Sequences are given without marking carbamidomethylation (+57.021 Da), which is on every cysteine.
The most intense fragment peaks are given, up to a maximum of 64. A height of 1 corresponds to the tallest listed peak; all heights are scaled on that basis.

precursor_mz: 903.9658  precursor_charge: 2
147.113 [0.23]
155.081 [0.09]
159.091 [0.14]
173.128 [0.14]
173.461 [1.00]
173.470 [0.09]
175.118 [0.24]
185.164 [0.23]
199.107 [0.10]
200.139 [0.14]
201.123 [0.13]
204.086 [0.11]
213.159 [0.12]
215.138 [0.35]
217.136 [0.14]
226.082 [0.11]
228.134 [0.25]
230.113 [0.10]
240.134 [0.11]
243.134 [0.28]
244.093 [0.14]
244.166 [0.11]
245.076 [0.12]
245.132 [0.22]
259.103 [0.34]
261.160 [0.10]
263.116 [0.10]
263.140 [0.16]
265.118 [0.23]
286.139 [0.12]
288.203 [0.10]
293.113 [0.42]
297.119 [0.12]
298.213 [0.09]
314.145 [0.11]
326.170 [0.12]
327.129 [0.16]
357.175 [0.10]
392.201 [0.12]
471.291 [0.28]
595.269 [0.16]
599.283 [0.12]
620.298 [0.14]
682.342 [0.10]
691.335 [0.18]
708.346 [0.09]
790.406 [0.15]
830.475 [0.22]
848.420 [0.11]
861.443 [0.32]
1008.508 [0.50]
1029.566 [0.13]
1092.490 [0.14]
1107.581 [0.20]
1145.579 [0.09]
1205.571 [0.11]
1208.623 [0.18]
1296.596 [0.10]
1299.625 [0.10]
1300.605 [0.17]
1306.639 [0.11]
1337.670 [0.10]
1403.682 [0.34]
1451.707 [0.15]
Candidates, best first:
1) EIINETVFAVATQESR 0.99
PTMs: none; Calculated monoisotopic mass: 1805.9159 Da; Precursor mass error: +0.6 ppm
Fragment annotation:
147.113 [0.23] ?
155.081 [0.09] ?
159.091 [0.14] ?
173.128 [0.14] ?
173.461 [1.00] ?
173.470 [0.09] ?
175.118 [0.24] y1
185.164 [0.23] ?
199.107 [0.10] ?
200.139 [0.14] ?
201.123 [0.13] ?
204.086 [0.11] ?
213.159 [0.12] ?
215.138 [0.35] a2
217.136 [0.14] ?
226.082 [0.11] ?
228.134 [0.25] ?
230.113 [0.10] ?
240.134 [0.11] ?
243.134 [0.28] b2
244.093 [0.14] ?
244.166 [0.11] ?
245.076 [0.12] ?
245.132 [0.22] ?
259.103 [0.34] ?
261.160 [0.10] ?
263.116 [0.10] ?
263.140 [0.16] ?
265.118 [0.23] ?
286.139 [0.12] ?
288.203 [0.10] ?
293.113 [0.42] ?
297.119 [0.12] ?
298.213 [0.09] ?
314.145 [0.11] ?
326.170 [0.12] ?
327.129 [0.16] ?
357.175 [0.10] internal INE
392.201 [0.12] ?
471.291 [0.28] ?
595.269 [0.16] ?
599.283 [0.12] ?
620.298 [0.14] y5
682.342 [0.10] b6-H2O
691.335 [0.18] y6
708.346 [0.09] ?
790.406 [0.15] y7
830.475 [0.22] ?
848.420 [0.11] ?
861.443 [0.32] y8
1008.508 [0.50] y9
1029.566 [0.13] ?
1092.490 [0.14] ?
1107.581 [0.20] y10
1145.579 [0.09] ?
1205.571 [0.11] ?
1208.623 [0.18] y11
1296.596 [0.10] ?
1299.625 [0.10] ?
1300.605 [0.17] ?
1306.639 [0.11] ?
1337.670 [0.10] y12
1403.682 [0.34] ?
1451.707 [0.15] y13

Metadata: Enzyme: trypsin. Spectra were acquired by HCD fragmentation; the instrument was Orbitrap Fusion.